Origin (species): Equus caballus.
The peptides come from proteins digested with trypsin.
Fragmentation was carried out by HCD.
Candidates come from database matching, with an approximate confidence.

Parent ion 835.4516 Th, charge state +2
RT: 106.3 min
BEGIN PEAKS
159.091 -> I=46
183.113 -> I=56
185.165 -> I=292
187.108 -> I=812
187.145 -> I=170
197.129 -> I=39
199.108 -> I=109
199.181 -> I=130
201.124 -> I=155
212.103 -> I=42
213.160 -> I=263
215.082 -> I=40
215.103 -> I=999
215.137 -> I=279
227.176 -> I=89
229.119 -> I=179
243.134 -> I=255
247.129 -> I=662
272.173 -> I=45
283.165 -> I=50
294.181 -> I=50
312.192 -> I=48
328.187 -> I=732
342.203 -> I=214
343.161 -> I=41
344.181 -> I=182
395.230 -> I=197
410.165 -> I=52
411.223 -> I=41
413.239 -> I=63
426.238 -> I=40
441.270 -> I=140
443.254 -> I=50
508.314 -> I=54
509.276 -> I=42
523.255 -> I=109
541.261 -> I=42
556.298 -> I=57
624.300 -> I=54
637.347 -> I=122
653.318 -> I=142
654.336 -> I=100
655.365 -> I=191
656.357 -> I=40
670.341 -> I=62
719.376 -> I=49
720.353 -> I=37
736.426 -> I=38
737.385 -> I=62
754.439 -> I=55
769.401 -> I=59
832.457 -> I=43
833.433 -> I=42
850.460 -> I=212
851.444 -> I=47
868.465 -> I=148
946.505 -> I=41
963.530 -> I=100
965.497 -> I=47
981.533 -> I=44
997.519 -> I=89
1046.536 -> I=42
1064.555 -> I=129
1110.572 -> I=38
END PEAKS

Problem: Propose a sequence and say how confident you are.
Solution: DVILDNPTLTLEVLD
Probability: 0.99

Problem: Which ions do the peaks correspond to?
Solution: 185.165 -> VI-CO internal, 187.108 -> a2, 187.145 -> TL-CO internal, 197.129 -> TL-H2O internal, 199.108 -> PT internal, 199.181 -> IL-CO internal, 212.103 -> NP internal, 213.160 -> VI internal, 215.103 -> b2, 215.137 -> TL internal, 227.176 -> IL internal, 229.119 -> y2-H2O, 243.134 -> LE internal, 247.129 -> y2, 294.181 -> PTL-H2O internal, 312.192 -> PTL internal, 328.187 -> b3, 342.203 -> ILD internal, 343.161 -> LDN internal, 344.181 -> TLE internal, 413.239 -> PTLT internal, 426.238 -> NPTL internal, 441.270 -> b4, 556.298 -> b5, 653.318 -> b6-NH3, 655.365 -> PTLTLE internal, 670.341 -> b6, 981.533 -> b9, 1064.555 -> b10-H2O

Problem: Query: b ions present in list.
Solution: b2, b3, b4, b5, b6 and b9.